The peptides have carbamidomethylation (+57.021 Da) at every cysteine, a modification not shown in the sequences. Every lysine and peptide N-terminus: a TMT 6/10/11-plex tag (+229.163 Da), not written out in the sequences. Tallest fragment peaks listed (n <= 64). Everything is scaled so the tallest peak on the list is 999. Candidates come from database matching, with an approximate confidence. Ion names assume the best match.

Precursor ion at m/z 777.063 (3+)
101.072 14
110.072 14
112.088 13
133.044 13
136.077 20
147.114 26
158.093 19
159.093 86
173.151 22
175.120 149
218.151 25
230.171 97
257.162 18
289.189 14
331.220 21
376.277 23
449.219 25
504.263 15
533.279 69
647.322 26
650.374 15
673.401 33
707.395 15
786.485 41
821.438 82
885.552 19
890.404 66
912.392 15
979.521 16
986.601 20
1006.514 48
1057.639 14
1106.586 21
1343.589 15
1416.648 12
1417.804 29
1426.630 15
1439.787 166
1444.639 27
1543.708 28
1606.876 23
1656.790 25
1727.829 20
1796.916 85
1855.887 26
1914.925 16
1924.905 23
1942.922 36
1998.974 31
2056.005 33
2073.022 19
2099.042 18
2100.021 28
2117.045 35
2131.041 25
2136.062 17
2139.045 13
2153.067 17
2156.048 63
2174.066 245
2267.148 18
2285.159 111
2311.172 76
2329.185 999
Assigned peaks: 175.12 -> y1 +R | 673.40 -> y6 | 786.49 -> y7 +L | 885.55 -> y8 +V | 986.60 -> y9 +T | 1057.64 -> y10 +A | 1417.80 -> y14 | 1796.92 -> y18 | 1998.97 -> y20 +SD | 331.22 -> b1 +T | 533.28 -> b3 +SD | 647.32 -> b4 +N | 912.39 -> b7 +AGD[Cation:Na] | 1343.59 -> b12 | 1444.64 -> b13 +T | 1543.71 -> b14 +V | 1656.79 -> b15 +L | 1727.83 -> b16 +A | 1855.89 -> b17 +Q | 1942.92 -> b18 +S | 2056.01 -> b19 +I | 158.09 -> y1-NH3 | 257.16 -> y2-NH3 | 1426.63 -> b13-H2O | 1924.91 -> b18-H2O | 1416.65 -> a13 | 1914.93 -> a18 | 2329.19 -> p | 101.07 -> immonium Q | 112.09 -> immonium R-NH3 | 230.17 -> whole tag
Sequence: TSDNAGDGTTTATVLAQSIVR + a sodium ion in place of a proton (+21.982 Da) (site open)
How sure: highly likely, 90%
Next best: none
Source protein: Chaperonin GroEL (groEL, Q0KDR7) | Organism: Cupriavidus necator

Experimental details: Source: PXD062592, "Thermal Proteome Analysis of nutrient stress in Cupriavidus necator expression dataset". Sample organism: Cupriavidus necator H16. Experimental condition: strain: H16; material: cells. Protein cleavage by trypsin. Note that the instrument was Q Exactive. Multiply charged fragments may be listed at their singly charged m/z, since the data were charge-deconvoluted.